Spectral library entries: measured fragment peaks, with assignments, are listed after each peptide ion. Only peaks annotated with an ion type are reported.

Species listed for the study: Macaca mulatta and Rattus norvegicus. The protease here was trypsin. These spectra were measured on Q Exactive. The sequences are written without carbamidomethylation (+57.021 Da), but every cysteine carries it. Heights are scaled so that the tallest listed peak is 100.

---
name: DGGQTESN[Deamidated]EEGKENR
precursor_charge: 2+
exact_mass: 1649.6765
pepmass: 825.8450
mz_array: [175.118, 230.077, 289.161, 441.170, 603.321, 732.358, 976.427, 1063.472, 1192.513, 1293.557]
intensity_array: [65, 20, 23, 20, 35, 31, 22, 94, 100, 65]
ann: ["y1", "b3", "y2", "b5-H2O", "y5", "y6", "y8", "y9", "y10", "y11"]
Est. probability: 95%

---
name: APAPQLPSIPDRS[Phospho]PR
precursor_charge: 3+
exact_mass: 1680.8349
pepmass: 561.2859
mz_array: [141.102, 169.097, 175.118, 183.112, 185.091, 198.123, 201.123, 222.123, 226.117, 240.133, 272.170, 280.164, 297.155, 298.176, 339.201, 355.190, 404.176, 410.237, 481.577, 497.298, 503.773, 552.760, 578.329, 595.268, 609.303, 624.345, 672.869, 708.387, 709.370, 721.860, 757.387, 807.346, 1006.542, 1104.518]
intensity_array: [55, 70, 18, 7, 3, 9, 4, 4, 63, 20, 100, 6, 8, 3, 32, 4, 8, 7, 12, 10, 25, 15, 4, 7, 9, 4, 59, 22, 21, 13, 3, 19, 19, 17]
ann: ["a2", "b2", "y1", "int(SI-H2O)", "int(PS)", "int(PQ-CO)", "int(SI)", "b3-H2O", "int(PQ)", "b3", "y2", "int(LPS-H2O)", "int(APQ)", "int(LPS)", "int(PQL)", "y6-H3PO4 2+", "y6 2+", "int(APQL)", "y12 3+", "y4-H3PO4", "y9-H3PO4 2+", "y9 2+", "b6", "y4", "y10 2+", "y11-H3PO4 2+", "y12-H3PO4 2+", "y13-H3PO4 2+", "y6-H3PO4", "y12 2+", "y13 2+", "y6", "y9-H3PO4", "y9"]
Est. probability: 99%

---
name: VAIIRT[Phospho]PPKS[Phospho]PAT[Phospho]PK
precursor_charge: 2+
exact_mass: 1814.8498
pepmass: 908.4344
mz_array: [129.102, 147.112, 226.154, 244.165, 327.203, 425.179, 495.291, 553.381, 593.269, 636.417, 662.286, 734.394, 737.861, 859.441, 958.618, 984.489, 1056.594, 1064.453, 1082.463, 1125.615, 1474.728]
intensity_array: [18, 6, 24, 44, 14, 6, 18, 13, 35, 100, 9, 31, 8, 39, 10, 24, 13, 5, 18, 7, 7]
ann: ["y1-H2O", "y1", "y2-H2O", "y2", "y3-H3PO4", "y3", "y5-H3PO4", "b5", "y5", "b6-H3PO4", "y6-H3PO4", "b6", "b13-H3PO4 2+", "precursor-H3PO4 2+", "b9-H3PO4", "y9-H3PO4", "b9", "y9-H2O", "y9", "b10-H3PO4", "b13-H3PO4"]
Est. probability: 99%